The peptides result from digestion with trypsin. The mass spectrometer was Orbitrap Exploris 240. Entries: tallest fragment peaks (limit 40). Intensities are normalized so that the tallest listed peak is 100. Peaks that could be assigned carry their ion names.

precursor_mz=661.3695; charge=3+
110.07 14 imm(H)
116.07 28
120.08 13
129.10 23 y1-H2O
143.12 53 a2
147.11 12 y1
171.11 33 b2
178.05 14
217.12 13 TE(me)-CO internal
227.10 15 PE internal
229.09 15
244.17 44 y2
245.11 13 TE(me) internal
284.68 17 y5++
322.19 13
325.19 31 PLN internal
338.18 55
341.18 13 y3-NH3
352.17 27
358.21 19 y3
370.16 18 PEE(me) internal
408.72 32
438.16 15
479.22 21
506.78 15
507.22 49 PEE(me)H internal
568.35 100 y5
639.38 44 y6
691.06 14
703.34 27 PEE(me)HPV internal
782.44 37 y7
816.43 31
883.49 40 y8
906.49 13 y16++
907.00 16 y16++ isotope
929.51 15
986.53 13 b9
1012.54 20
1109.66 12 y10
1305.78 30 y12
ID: VAPEE(me)HPVLLTE(me)APLNPK
Probability correct: 45%
Alternative assignments: VAPE(me)EHPVLLTE(me)APLNPK, probability 45%
Neutral mass: 1981.087 Da